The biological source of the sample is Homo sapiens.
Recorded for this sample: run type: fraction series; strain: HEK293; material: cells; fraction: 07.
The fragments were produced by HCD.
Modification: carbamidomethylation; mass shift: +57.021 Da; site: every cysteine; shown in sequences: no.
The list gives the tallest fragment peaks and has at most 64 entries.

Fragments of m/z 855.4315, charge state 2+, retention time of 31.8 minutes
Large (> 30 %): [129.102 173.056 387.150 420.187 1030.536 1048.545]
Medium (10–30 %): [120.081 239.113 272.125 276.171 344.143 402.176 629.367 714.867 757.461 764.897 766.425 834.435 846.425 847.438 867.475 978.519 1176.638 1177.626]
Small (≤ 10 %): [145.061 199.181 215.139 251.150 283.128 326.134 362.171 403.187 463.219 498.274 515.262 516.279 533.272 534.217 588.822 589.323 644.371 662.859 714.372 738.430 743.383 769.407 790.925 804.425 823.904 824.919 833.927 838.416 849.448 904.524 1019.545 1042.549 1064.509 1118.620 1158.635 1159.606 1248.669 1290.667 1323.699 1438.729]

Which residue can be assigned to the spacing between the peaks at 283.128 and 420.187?
A residue mass of 137.059, that of histidine (H), matches the observed gap of 137.059.

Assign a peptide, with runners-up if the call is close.
(+43.01)-EVDFKPFGTLLHTY
Match probability: 99%

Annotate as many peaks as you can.
283.128 -> y2, 420.187 -> y3, 533.272 -> y4, 804.425 -> y7, 1048.545 -> y9, 1176.638 -> y10, 588.822 -> y10^2, 1323.699 -> y11, 1438.729 -> y12, 769.407 -> y13^2, 173.056 -> b1, 272.125 -> b2, 387.150 -> b3, 534.217 -> b4, 1064.509 -> b9, 1290.667 -> b11, 714.372 -> b12^2, 764.897 -> b13^2, 402.176 -> y3-H2O, 515.262 -> y4-H2O, 1030.536 -> y9-H2O, 1158.635 -> y10-H2O, 1159.606 -> y10-NH3, 145.061 -> a1, 846.425 -> prec-H2O^2, 215.139 -> internal TL, 239.113 -> internal HT, 251.150 -> internal LH, 276.171 -> internal FK, 362.171 -> internal VDF, 516.279 -> internal PFGTL, 629.367 -> internal PFGTLL, 120.081 -> imm. F, 589.323 -> y10^2 isotope

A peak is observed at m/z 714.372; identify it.
It is b12^2 at m/z 714.372: the first 12 residues (EVDFKPFGTLLH), charge 2+.

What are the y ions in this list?
y2, y3, y4, y7, y9, y10, y11, y12 and y13.

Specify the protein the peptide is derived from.
Histone acetyltransferase type B catalytic subunit (HAT1, O14929), residues 133 to 146.